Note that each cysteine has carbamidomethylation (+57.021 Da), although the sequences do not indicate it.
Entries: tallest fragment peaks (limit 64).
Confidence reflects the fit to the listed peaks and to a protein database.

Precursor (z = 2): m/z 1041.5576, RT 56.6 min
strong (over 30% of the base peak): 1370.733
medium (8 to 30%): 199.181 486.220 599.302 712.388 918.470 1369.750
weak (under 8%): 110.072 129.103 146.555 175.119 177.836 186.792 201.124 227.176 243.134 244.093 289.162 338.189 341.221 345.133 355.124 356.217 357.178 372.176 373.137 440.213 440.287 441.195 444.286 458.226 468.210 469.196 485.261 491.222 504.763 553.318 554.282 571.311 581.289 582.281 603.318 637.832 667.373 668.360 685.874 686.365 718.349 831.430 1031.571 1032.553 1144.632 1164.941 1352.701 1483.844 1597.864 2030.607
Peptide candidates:
#1 IIEENIPELLSLNLSN(+0.98)NR - 0.70
#2 IIEENIPELLSLN(+0.98)LSNNR - 0.30
Localization is not certain.
Source protein: Nuclear RNA export factor 1 (NXF1, Q9UBU9); Position in protein: 259-276; Protein's organism: Homo sapiens
Explained peaks for the first candidate: y1 (175.119), y2 (289.162), y4 (491.222), y6 (718.349), y7 (831.430), y8 (918.470), y10 (1144.632), y12 (1370.733), y12(2+) (685.874), y14 (1597.864), b2 (227.176), b3 (356.217), b4 (485.261), b5 (599.302), b6 (712.388), y12-H2O (1352.701), b5-H2O (581.289), b5-NH3 (582.281), a2 (199.181), a5 (571.311), precursor-H2O(2+) (1032.553), int(LS) (201.124), int(IE) (243.134), int(EN) (244.093), int(LNL) (341.221), int(EEN-H2O) (355.124), int(ENI) (357.178), int(IEE) (372.176), int(EEN) (373.137), int(IEEN) (486.220)

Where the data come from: Sampled organism(s): Homo sapiens. Proteins were proteolysed with trypsin. MS/MS fragmentation: HCD.